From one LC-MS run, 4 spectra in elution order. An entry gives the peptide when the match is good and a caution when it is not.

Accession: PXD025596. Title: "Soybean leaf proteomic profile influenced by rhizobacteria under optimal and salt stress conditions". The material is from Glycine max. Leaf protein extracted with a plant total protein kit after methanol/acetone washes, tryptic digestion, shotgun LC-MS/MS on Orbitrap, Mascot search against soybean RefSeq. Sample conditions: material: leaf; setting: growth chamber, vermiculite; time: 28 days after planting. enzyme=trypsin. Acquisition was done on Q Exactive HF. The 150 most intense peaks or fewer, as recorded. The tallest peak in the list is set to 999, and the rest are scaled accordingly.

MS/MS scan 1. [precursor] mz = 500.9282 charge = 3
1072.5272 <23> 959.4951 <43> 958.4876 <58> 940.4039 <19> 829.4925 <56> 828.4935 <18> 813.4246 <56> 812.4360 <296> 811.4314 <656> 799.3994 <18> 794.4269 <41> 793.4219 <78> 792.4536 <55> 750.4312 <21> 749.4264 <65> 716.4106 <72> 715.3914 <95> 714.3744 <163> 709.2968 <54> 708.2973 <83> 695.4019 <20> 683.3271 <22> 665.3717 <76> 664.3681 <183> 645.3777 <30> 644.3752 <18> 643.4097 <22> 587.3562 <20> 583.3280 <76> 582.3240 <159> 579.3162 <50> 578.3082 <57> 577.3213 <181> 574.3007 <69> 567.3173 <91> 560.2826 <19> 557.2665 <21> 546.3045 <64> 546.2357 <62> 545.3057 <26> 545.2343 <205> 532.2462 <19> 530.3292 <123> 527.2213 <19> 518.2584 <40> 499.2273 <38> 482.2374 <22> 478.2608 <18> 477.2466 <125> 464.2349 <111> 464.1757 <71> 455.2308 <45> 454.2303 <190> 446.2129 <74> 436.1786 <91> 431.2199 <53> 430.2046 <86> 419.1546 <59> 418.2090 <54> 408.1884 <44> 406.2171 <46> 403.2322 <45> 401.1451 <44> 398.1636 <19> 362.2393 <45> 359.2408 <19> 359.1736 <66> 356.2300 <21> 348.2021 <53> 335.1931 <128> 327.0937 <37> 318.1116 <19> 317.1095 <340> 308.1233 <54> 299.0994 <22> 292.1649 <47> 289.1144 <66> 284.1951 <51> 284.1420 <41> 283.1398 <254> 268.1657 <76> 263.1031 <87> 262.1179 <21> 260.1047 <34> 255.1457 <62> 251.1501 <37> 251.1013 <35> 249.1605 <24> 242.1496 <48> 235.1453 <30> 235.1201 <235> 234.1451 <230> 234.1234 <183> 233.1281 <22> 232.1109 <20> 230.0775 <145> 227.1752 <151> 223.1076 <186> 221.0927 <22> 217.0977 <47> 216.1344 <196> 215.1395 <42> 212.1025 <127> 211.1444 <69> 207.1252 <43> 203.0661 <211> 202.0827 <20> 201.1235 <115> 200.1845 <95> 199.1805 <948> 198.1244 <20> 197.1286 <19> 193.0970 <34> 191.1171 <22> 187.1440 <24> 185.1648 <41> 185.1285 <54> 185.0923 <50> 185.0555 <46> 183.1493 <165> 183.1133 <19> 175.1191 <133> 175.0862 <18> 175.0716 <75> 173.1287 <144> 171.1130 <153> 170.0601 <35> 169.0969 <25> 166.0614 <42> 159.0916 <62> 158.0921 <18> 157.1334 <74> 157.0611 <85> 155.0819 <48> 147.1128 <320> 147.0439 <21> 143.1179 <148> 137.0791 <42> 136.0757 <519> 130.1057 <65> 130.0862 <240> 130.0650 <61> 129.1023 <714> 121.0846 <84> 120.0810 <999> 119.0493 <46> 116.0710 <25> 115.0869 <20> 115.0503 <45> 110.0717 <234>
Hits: {"LLSDNFPHLETSK": "firm, 99%"}
Precursor mass error: +0.5 ppm | Matched intensity: 47%
Identified fragments: imm. H 110.07, imm. F 120.08, imm. F M+1 121.08, y1-H2O+ 129.10, y1-NH3+ 130.09, y1-H2O+ M+1 130.11, y1+ 147.11, y3-H2O++ 159.09, a2+ 199.18, a2+ M+1 200.18, y2-H2O+ 216.13, b2+ 227.18, y2+ 234.15, SDN-H2O internal 299.10, SDN internal 317.11, SDN internal M+1 318.11, y3+ 335.19, PHL internal 348.20, NFP internal 359.17, y7++ 406.22, SDNF internal 464.18, y4+ 464.23, PHLE internal 477.25, y5+ 577.32, y6+ 714.37, y7-H2O+ 793.42, y7-H2O+ M+1 794.43, y7+ 811.43, y7+ M+1 812.44, y8+ 958.49, y8+ M+1 959.50
Probably mixed in: KYPGGAFDPLGYSK [z=3] - b2+ 292.16, y4+ 454.23, y5+ 567.32, b6+ 574.30, y6+ 664.37

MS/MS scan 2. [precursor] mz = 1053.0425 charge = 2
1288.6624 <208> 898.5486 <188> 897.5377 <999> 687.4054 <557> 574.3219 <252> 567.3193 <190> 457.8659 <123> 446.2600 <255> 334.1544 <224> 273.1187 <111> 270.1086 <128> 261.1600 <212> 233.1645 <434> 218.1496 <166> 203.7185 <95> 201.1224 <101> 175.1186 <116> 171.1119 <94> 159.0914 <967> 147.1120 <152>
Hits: {"IFWGSGAVM[Oxidation]ENPILQDIAK": "good, 90%"}
Precursor mass error: +2.0 ppm | Matched intensity: 85%
Identified fragments: y1+ 147.11, imm. W 159.09, AV internal 171.11, y2-NH3+ 201.12, y2+ 218.15, a2+ 233.16, b2+ 261.16, GSGA internal 273.12, FW internal 334.15, y4+ 446.26, y5+ 574.32, y6+ 687.41, y8+ 897.54, y8+ M+1 898.55

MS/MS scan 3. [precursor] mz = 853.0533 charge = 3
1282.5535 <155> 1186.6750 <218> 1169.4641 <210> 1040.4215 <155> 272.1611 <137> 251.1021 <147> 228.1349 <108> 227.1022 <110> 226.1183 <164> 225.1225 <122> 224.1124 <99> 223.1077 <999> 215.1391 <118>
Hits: {"SYGSLLNTFYELEGDYEEHYK": "tentative, 60%", "anything else": "tentative, 40%"}
Identified fragments: a2+ 223.11, a2+ M+1 224.11, LN internal 228.13, b2+ 251.10, y8+ 1040.42, y9+ 1169.46, y10+ 1282.55

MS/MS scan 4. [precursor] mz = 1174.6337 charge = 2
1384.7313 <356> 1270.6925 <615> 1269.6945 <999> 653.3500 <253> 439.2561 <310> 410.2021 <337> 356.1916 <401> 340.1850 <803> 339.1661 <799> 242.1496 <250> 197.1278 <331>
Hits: {"QLNAPLEVVDPEIADIIELEK": "tentative, 60%", "anything else": "tentative, 40%"}
Identified fragments: b2+ 242.15, b3-NH3+ 339.17, PLE internal 340.19, b3+ 356.19, b4-NH3+ 410.20, PLEV internal 439.26, PLEVVD internal 653.35, y11+ 1269.69, y11+ M+1 1270.69, y12+ 1384.73